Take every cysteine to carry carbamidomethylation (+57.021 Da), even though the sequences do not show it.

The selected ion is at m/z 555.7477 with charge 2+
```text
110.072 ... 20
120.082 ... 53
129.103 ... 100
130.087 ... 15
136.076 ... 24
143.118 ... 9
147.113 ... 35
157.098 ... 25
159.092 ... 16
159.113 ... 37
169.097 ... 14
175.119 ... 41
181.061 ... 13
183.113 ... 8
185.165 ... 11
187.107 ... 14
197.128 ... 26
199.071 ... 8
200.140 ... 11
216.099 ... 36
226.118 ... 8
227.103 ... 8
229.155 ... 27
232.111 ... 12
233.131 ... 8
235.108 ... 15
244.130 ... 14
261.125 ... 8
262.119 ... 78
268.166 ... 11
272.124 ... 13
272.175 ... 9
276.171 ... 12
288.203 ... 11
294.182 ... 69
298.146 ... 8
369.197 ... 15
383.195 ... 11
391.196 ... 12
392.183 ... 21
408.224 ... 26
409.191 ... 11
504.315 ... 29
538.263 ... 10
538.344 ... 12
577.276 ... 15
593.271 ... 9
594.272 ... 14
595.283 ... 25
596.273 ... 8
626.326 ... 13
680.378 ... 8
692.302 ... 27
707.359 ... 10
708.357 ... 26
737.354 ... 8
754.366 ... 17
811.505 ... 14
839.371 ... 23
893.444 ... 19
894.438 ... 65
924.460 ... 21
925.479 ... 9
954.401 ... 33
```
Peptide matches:
  GVDFDCELR (prob. 0.99)
Modified residues: only the fixed ones
Chemical formula: C46H71N13O17S
Monoisotopic mass: 1109.4812 Da
Precursor error: -0.3 ppm
Explained intensity: 27%
Cleavages seen: 6 of 8
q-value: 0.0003
From protein: Heterogeneous nuclear ribonucleoprotein K (hnrnpk, F1QWB4)
Ions assigned:
```text
110.072 ... 20 <n/a>
120.082 ... 53 <imm(F)>
129.103 ... 100 <a2>
130.087 ... 15 <n/a>
136.076 ... 24 <n/a>
143.118 ... 9 <n/a>
147.113 ... 35 <n/a>
157.098 ... 25 <b2>
159.092 ... 16 <n/a>
159.113 ... 37 <n/a>
169.097 ... 14 <n/a>
175.119 ... 41 <y1>
181.061 ... 13 <n/a>
183.113 ... 8 <n/a>
185.165 ... 11 <n/a>
187.107 ... 14 <n/a>
197.128 ... 26 <n/a>
199.071 ... 8 <n/a>
200.140 ... 11 <n/a>
216.099 ... 36 <n/a>
226.118 ... 8 <n/a>
227.103 ... 8 <n/a>
229.155 ... 27 <n/a>
232.111 ... 12 <n/a>
233.131 ... 8 <n/a>
235.108 ... 15 <n/a>
244.130 ... 14 <a3>
261.125 ... 8 <n/a>
262.119 ... 78 <n/a>
268.166 ... 11 <n/a>
272.124 ... 13 <b3>
272.175 ... 9 <n/a>
276.171 ... 12 <n/a>
288.203 ... 11 <y2>
294.182 ... 69 <n/a>
298.146 ... 8 <n/a>
369.197 ... 15 <n/a>
383.195 ... 11 <n/a>
391.196 ... 12 <n/a>
392.183 ... 21 <n/a>
408.224 ... 26 <n/a>
409.191 ... 11 <n/a>
504.315 ... 29 <n/a>
538.263 ... 10 <n/a>
538.344 ... 12 <n/a>
577.276 ... 15 <y4>
593.271 ... 9 <n/a>
594.272 ... 14 <n/a>
595.283 ... 25 <n/a>
596.273 ... 8 <n/a>
626.326 ... 13 <n/a>
680.378 ... 8 <n/a>
692.302 ... 27 <y5>
707.359 ... 10 <n/a>
708.357 ... 26 <n/a>
737.354 ... 8 <n/a>
754.366 ... 17 <n/a>
811.505 ... 14 <n/a>
839.371 ... 23 <y6>
893.444 ... 19 <n/a>
894.438 ... 65 <n/a>
924.460 ... 21 <n/a>
925.479 ... 9 <n/a>
954.401 ... 33 <y7>
```

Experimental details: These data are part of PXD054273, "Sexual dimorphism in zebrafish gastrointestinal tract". The sample derives from Danio rerio. Sample details: material: gastrointestinal tract. Proteolysis was carried out with trypsin. Instrument: Q Exactive HF, HCD.